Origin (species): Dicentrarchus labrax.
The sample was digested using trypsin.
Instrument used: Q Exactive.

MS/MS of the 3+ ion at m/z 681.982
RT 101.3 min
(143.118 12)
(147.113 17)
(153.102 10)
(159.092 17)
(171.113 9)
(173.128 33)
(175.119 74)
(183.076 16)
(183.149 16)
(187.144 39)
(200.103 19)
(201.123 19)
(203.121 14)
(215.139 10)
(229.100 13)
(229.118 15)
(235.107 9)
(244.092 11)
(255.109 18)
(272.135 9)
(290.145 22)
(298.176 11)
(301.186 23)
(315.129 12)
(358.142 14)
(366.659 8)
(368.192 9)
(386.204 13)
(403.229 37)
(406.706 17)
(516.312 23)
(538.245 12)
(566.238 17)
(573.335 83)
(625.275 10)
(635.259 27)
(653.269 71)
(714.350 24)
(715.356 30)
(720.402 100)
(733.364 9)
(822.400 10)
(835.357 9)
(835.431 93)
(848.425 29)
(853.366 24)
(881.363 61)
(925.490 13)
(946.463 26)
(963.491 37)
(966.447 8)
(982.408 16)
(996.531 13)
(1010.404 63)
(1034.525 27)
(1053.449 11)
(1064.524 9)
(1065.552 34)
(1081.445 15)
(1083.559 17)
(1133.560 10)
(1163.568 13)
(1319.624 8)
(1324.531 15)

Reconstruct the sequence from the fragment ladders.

The precursor m/z of 681.982 at charge 3+ translates to a neutral mass of 2042.924 Da.

y series (read from the C-terminus; start 19.018, water plus a proton):
y1 175.119: +156.101 = R
y2 290.145: +115.026 = D
y3 403.229: +113.084 = L/I
y4 516.312: +113.083 = L/I
y5 573.335: +57.023 = G
y6 720.402: +147.067 = F
y7 835.431: +115.029 = D
y8 963.491: +128.060 = Q
y9 1034.525: +71.034 = A
y10 1163.568: +129.043 = E
What remains between the final y ion and the whole peptide (MH+)? 880.36 = a gap, not read here

b ladder as read from the N-terminus, with a proton (1.007) as the base:
b2 272.135: +271.128 = a gap, perhaps D + R
b4 566.238: +294.103 = a gap, perhaps F + M(+15.99), or M + Y
b5 653.269: +87.031 = S
b7 881.363: +228.094 = a gap, perhaps D + L/I, or E + V, or M + P, or N + N
b8 1010.404: +129.041 = E
b9 1081.445: +71.041 = A
b11 1324.531: +243.086 = a gap, perhaps D + Q, or E + N, or G + W

From these steps alone: [271.128 Da][294.103 Da]S[228.094 Da]EAQDFGLLDR. L = Leu or Ile.

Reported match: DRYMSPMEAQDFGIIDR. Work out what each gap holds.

271.128: DR, 271.128 by calculation
294.103: YM, 294.104 by calculation
228.094: PM, 228.093 by calculation
Its calculated mass is 2042.919 Da, and the precursor gives 2042.924.

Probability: 99%
Explained peaks: 143.12 = int. GI-28; 171.11 = int. GI; 175.12 = y1; 200.10 = int. AQ; 201.12 = int. ID-28; 229.10 = int. PM; 229.12 = int. ID; 244.09 = int. QD; 255.11 = b2-17; 272.14 = b2; 290.15 = y2; 315.13 = int. AQD; 358.14 = int. PME; 366.66 = b6-18^2; 386.20 = y3-17; 403.23 = y3; 516.31 = y4; 538.25 = a4; 566.24 = b4; 573.34 = y5; 625.28 = a5; 635.26 = b5-18; 653.27 = b5; 720.40 = y6; 835.43 = y7; 853.37 = a7; 881.36 = b7; 946.46 = y8-17; 963.49 = y8; 982.41 = a8; 1010.40 = b8; 1034.53 = y9; 1053.45 = a9; 1081.45 = b9; 1163.57 = y10; 1324.53 = b11